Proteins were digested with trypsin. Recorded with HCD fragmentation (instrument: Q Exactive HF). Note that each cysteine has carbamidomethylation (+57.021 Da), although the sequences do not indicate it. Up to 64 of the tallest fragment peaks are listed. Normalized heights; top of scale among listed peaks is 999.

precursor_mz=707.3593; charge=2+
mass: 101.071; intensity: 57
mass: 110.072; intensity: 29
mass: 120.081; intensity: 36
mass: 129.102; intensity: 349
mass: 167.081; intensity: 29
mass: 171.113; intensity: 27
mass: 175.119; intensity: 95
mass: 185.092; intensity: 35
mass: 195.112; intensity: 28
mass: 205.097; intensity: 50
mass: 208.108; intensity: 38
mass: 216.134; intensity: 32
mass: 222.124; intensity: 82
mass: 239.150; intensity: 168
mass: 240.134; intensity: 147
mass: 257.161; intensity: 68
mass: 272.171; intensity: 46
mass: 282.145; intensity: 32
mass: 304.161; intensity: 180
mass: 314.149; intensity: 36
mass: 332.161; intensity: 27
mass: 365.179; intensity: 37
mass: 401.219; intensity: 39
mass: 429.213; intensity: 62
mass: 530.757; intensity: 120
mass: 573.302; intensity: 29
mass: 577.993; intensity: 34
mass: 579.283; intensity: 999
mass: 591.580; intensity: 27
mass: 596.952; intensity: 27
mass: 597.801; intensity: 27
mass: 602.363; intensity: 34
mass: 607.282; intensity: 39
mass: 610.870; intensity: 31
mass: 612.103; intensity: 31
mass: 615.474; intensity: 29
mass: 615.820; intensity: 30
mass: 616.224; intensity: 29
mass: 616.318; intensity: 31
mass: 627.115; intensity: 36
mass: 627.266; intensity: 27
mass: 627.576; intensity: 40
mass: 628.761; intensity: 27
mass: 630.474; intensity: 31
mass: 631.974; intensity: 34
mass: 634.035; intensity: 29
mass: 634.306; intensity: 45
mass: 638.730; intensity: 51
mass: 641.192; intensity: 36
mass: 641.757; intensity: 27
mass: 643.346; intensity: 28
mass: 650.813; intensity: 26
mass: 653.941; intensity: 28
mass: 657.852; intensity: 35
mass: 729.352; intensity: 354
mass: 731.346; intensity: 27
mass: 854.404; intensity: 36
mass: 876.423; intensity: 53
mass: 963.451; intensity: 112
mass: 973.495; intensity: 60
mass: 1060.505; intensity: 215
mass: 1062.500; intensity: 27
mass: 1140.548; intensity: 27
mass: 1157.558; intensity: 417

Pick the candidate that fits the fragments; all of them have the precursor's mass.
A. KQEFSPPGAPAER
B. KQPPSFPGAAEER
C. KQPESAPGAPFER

Answer: B
Counting the matched b and y ions gives 5 for A, 11 for B and 7 for C.

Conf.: very high
Marked peaks: 579.283 y11++; 1157.558 y11+; 729.352 y7+; 1060.505 y10+; 304.161 y2+; 239.150 b2-H2O+; 240.134 b2-NH3+; 530.757 y10++; 963.451 y9+; 175.119 y1+; 257.161 b2+; 429.213 int. PPSF; 101.071 Q immonium; 876.423 y8+; 634.306 y12-H2O++; 365.179 y7++; 314.149 int. PSF-H2O; 120.081 F immonium; 185.092 int. PS; 282.145 int. PPS; 167.081 int. PS-H2O; 195.112 int. PP; 332.161 int. PSF